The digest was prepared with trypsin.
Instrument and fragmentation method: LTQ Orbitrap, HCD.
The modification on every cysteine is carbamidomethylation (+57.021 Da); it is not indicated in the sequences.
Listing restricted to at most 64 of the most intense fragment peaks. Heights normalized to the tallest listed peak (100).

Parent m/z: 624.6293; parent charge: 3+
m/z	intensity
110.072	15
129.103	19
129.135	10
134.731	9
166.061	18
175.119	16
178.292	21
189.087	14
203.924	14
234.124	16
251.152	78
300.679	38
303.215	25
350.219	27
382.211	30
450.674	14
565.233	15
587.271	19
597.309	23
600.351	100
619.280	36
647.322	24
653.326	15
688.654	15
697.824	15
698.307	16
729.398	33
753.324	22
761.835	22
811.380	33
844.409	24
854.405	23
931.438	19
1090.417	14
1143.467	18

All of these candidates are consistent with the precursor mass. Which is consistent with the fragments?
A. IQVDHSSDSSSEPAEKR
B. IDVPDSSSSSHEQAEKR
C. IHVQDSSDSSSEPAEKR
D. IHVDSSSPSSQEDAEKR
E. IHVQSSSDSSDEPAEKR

E, sequence IHVQSSSDSSDEPAEKR.

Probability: 0.99
Ions assigned:
175.119 → y1
303.215 → y2
600.351 → y5
300.679 → y5++
729.398 → y6
844.409 → y7
931.438 → y8
761.835 → y14++
811.380 → y15++
251.152 → b2
350.219 → b3
854.405 → b8
753.324 → y14-NH3++
110.072 → Imm-H